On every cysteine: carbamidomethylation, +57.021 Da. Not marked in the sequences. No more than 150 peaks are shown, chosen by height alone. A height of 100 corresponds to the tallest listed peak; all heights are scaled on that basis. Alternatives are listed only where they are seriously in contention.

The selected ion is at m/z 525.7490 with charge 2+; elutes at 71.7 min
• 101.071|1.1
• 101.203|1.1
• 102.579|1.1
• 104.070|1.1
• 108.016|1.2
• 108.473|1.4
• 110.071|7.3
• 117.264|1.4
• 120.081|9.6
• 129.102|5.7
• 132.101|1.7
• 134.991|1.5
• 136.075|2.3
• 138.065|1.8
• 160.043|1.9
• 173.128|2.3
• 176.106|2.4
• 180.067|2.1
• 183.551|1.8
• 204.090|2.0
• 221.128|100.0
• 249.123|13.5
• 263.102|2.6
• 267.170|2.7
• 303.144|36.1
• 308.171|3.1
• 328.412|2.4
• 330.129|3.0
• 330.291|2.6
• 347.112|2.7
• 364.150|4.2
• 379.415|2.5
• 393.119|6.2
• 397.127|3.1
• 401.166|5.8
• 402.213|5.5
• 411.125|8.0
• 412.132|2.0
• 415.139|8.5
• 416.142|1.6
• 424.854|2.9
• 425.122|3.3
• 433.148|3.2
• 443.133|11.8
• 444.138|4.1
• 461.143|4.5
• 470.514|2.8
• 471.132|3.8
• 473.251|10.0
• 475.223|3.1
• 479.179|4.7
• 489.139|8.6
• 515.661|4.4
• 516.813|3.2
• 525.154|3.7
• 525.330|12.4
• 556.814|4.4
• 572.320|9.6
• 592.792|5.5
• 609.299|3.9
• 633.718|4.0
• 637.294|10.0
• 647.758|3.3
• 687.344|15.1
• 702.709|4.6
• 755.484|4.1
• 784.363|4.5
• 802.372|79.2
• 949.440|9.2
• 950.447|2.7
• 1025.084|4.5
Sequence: TFDDVAVHF
How sure: almost certain, 99%
Other contenders: nothing close
PTMs: none
Calculated monoisotopic mass: 1049.4818 Da
Bond coverage: 7 of 8
Taxon: Homo sapiens
Residues the ladder does not order: H8-F9
Explained peaks: 110.071 [H immonium] | 120.081 [F immonium] | 221.128 [a2] | 249.123 [b2] | 263.102 [internal FD] | 303.144 [y2] | 308.171 [internal AVH] | 330.129 [internal DDV] | 364.150 [b3] | 401.166 [internal DDVA] | 402.213 [y3] | 473.251 [y4] | 475.223 [y8++] | 479.179 [b4] | 572.320 [y5] | 687.344 [y6] | 784.363 [y7-H2O] | 802.372 [y7] | 949.440 [y8] | 950.447 [y8 M+1]

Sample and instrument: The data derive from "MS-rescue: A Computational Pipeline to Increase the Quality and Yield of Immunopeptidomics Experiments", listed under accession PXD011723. Source species: Homo sapiens. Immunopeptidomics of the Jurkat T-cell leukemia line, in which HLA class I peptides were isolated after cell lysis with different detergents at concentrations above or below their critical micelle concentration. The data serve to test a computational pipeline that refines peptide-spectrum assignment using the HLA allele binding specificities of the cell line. Sample conditions: strain: Jurkat; material: cells; health: T-cell acute lymphoblastic leukemia; treatment: lysis with sodium deoxycholate; dose: 0.25% (w/v); extract: HLA class I immunoprecipitation (W6/32); fraction: pooled odd fractions. A protease was not used on the sample before the peptides were measured. Run on Orbitrap Fusion Lumos.